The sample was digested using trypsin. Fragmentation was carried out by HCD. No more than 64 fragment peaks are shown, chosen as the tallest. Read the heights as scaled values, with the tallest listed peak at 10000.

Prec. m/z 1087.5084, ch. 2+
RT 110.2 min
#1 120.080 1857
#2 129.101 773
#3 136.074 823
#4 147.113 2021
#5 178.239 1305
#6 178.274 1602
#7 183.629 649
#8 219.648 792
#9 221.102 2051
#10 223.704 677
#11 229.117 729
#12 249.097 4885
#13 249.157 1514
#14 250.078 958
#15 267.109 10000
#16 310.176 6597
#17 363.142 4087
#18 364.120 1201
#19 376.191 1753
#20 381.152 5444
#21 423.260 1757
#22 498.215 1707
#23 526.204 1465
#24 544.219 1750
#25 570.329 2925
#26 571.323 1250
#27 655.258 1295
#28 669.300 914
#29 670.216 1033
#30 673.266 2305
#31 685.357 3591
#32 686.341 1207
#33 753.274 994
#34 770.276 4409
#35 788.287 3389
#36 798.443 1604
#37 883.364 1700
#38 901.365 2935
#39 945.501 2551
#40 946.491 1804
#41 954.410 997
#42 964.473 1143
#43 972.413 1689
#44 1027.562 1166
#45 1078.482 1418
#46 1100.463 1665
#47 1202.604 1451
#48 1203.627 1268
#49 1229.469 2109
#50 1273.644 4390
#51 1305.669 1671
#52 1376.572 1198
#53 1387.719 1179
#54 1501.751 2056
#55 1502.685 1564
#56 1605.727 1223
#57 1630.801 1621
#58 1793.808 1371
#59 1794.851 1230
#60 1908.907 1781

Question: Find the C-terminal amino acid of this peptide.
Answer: Lysine, written K.

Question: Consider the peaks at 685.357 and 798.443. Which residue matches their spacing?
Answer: The observed gap, 113.086, agrees with the residue mass of leucine or isoleucine (L/I), 113.084.

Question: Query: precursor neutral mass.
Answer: It comes to 2173.002 Da, via (m/z − 1.00728) × 2.

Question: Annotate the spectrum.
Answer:
y1: 147.113
y2: 310.176
y3: 423.260
y4: 570.329
y5: 685.357
y6: 798.443
y7: 945.501
y9: 1202.604
y10: 1273.644
y12: 1501.751
y13: 1630.801
b2: 267.109
b3: 381.152
b4: 544.219
b5: 673.266
b6: 788.287
b7: 901.365
b8: 972.413
b9: 1100.463
b11: 1376.572
y1-18: 129.101
b2-18: 249.097
b3-18: 363.142
b3-17: 364.120
b4-18: 526.204
b5-18: 655.258
b6-18: 770.276
b7-18: 883.364
b8-18: 954.410
internal-DI: 229.117
imm. F: 120.080
imm. Y: 136.074

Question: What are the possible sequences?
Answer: EHNYEDIAQEFIDFIYK - secure

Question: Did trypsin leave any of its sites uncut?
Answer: None were missed.